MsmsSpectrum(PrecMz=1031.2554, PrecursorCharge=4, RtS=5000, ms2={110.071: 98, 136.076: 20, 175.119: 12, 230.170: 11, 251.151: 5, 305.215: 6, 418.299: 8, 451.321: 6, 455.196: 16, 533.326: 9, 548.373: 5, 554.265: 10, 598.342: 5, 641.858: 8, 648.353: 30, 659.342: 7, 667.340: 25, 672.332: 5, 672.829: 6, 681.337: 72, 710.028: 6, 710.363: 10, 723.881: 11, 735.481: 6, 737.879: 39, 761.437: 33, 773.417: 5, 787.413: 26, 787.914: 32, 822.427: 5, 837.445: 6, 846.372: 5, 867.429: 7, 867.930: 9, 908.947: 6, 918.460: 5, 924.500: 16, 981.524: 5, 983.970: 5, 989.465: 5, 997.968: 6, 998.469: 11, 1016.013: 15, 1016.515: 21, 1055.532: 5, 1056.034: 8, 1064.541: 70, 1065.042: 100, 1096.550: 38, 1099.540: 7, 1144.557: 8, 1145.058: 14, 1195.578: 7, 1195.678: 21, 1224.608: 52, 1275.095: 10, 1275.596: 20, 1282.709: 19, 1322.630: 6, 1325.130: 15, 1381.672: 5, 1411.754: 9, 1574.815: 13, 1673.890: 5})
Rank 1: [TMTpro]-IDDIYGDQHLVC[Carbamidomethyl]TC[Carbamidomethyl]PPMEVYESPFSEQK[TMTpro]R
Certainty: 99%
Mods: a TMTpro tag on the N-terminus, carbamidomethylation on C12, carbamidomethylation on C14 and a TMTpro tag on K28; Backbone bonds with an ion: 22 of 28; Protein: Glycine dehydrogenase (decarboxylating), mitochondrial (Gldc, Q91W43); Residues: 994-1022; Taxon: Mus musculus; Measured neutral mass: 4120.992 Da; Order taken from the database: P16-E18, P23-E26, Q27-K28
Fragment annotation: 110.071 (imm(H)), 136.076 (imm(Y)), 175.119 (y1), 251.151 (internal HL), 305.215 (tag ion), 418.299 (b1), 455.196 (internal PPME), 533.326 (b2), 554.265 (internal PPMEV), 598.342 (y7++), 641.858 (y8++), 648.353 (b3), 672.332 (b9-H2O++), 672.829 (b9-NH3++), 681.337 (b9++), 710.028 (y15+++), 710.363 (y15+++ iso1), 735.481 (y3), 737.879 (b10++), 761.437 (b4), 787.413 (b11++), 787.914 (y10++), 837.445 (y11++), 867.429 (b12++), 867.930 (b12++ iso1), 908.947 (b13-H2O++), 924.500 (b5), 981.524 (b6), 997.968 (b14++), 998.469 (b14++ iso1), 1016.013 (y14++), 1016.515 (y14++ iso1), 1055.532 (y15-H2O++), 1056.034 (y15-NH3++), 1064.541 (y15++), 1065.042 (y15++ iso1), 1096.550 (b7), 1144.557 (y16++), 1145.058 (y16++ iso1), 1195.678 (y7), 1224.608 (b8), 1275.095 (y18++), 1275.596 (y18++ iso1), 1282.709 (y8), 1411.754 (y9), 1574.815 (y10), 1673.890 (y11)

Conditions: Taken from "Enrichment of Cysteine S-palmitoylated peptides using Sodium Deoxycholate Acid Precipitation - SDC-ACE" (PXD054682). The study's record names Acyrthosiphon pisum and Mus musculus. The study introduces SDC-ACE, an enrichment method for S-palmitoylated peptides based on their co-precipitation with sodium deoxycholate under acidic conditions. It is applied to mouse brain, to six mouse tissues compared by TMTpro labelling, and to brains of diabetic db/db mice versus wild type. Recorded for this sample: material: tissue membrane protein fraction (pooled TMT mix of six tissues); tmt channels: kidney, heart, brain, liver, brown adipose tissue, white adipose tissue (2 replicates each), tissue mixture; extract: SDC-ACE enriched de-palmitoylated peptides; method: TMTpro labelling, high pH RP fractionation, Orbitrap Exploris 480, HCD; fraction: high pH fraction 04. Proteins were proteolysed with trypsin. Fragmentation was carried out by HCD.